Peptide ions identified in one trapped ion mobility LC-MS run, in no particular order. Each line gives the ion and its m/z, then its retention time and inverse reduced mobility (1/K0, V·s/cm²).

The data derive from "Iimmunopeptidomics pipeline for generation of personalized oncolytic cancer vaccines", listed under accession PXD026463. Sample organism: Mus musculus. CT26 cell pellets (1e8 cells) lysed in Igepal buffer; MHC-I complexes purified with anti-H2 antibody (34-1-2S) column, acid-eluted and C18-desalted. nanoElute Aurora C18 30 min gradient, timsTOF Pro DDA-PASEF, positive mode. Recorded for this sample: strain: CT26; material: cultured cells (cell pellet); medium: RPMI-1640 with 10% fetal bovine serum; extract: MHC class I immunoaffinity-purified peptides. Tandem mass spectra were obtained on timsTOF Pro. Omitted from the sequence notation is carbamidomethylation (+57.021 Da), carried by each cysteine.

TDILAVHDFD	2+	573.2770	21.8	0.903
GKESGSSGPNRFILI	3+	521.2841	19.9	0.782
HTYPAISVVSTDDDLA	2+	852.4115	22.0	1.102
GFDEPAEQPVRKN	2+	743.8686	14.6	1.026
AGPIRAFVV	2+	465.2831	20.3	0.793
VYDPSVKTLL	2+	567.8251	20.8	0.920
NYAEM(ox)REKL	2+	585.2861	9.8	0.950
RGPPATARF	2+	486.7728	9.9	0.857
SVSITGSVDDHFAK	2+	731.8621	15.8	1.069
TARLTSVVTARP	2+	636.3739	13.5	0.988
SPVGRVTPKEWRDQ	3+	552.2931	11.9	0.852
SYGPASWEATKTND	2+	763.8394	15.7	1.013
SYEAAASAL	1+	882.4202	17.3	1.113
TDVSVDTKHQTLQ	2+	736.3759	11.7	1.068
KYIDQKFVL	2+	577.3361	19.4	0.903
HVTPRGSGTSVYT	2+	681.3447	9.7	0.998
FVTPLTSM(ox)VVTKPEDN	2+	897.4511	20.6	1.126
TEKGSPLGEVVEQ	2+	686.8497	16.7	0.980
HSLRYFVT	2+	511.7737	15.3	0.886
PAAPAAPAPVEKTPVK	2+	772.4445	16.3	1.108
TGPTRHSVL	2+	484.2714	3.8	0.823
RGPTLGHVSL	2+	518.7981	14.5	0.859
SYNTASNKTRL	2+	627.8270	3.7	0.970
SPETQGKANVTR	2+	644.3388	9.3	0.968
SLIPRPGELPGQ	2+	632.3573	20.5	0.962
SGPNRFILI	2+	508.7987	23.1	0.856
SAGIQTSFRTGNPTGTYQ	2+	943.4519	16.5	1.141
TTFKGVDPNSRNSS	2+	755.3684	10.4	1.042
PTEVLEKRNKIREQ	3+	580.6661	11.7	0.879
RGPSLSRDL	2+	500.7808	11.2	0.875
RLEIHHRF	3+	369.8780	11.0	0.737
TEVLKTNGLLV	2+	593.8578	21.5	0.925
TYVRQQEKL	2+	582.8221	9.6	0.949
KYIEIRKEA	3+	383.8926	9.7	0.747
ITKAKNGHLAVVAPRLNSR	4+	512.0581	10.5	0.911
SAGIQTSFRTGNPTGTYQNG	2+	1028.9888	16.1	1.188
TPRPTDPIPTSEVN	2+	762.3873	16.1	1.042
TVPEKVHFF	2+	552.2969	17.7	0.913
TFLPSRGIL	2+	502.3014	22.1	0.865
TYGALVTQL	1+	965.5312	23.9	0.838
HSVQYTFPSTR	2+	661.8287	13.1	0.987
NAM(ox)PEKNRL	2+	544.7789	10.0	0.925
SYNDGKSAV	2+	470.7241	0.9	0.818
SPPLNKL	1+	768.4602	17.0	1.099
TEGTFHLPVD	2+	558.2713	20.7	0.891
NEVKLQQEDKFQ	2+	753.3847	14.8	1.044
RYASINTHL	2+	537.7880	12.3	0.932
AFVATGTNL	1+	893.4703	20.0	1.005
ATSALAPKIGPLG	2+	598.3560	20.4	0.944
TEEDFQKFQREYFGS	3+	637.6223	20.4	0.835
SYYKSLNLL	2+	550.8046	21.4	0.925
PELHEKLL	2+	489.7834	16.6	0.850
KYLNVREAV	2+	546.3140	12.9	0.909
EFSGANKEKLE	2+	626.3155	10.3	0.981
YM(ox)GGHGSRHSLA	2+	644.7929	9.0	0.959
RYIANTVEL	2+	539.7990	17.7	0.881
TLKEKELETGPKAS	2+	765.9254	9.7	1.072
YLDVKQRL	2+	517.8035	15.1	0.900
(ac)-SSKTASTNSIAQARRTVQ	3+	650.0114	11.8	0.946
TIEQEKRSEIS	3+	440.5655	9.0	0.741
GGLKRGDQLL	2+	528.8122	12.2	0.913
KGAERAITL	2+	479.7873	11.0	0.845
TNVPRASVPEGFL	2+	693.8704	21.8	0.982
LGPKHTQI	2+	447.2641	8.8	0.833